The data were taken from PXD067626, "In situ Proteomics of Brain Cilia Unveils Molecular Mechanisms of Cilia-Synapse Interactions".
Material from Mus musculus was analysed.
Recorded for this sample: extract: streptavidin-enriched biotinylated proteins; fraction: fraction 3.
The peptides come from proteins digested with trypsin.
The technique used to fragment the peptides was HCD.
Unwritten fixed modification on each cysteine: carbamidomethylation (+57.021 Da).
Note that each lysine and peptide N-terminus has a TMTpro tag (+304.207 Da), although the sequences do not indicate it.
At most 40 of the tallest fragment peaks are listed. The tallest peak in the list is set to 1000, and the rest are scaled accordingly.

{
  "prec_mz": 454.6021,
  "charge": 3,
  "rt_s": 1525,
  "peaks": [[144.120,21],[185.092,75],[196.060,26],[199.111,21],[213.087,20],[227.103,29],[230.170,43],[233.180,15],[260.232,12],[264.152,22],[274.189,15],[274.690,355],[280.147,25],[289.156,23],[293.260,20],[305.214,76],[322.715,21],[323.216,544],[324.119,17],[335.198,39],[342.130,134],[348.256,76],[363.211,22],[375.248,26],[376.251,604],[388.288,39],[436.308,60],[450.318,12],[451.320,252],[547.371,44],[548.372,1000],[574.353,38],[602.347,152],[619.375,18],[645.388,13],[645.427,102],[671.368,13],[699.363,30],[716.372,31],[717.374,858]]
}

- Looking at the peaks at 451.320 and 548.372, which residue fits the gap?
  The two peaks differ by 97.052; this matches proline (P), residue mass 97.053.

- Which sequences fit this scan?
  {"APEDPPK": 0.95}

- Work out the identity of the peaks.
  185.092 = DP-CO internal, 213.087 = DP internal, 227.103 = PE internal, 274.690 = y2²⁺, 305.214 = cleaved tag, 323.216 = y3²⁺, 324.119 = PED-H2O internal, 342.130 = PED internal, 348.256 = a1, 376.251 = b1, 451.320 = y1, 548.372 = y2, 574.353 = a3, 602.347 = b3, 645.427 = y3, 699.363 = b4-H2O, 717.374 = b4

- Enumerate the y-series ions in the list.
  y1, y2 and y3.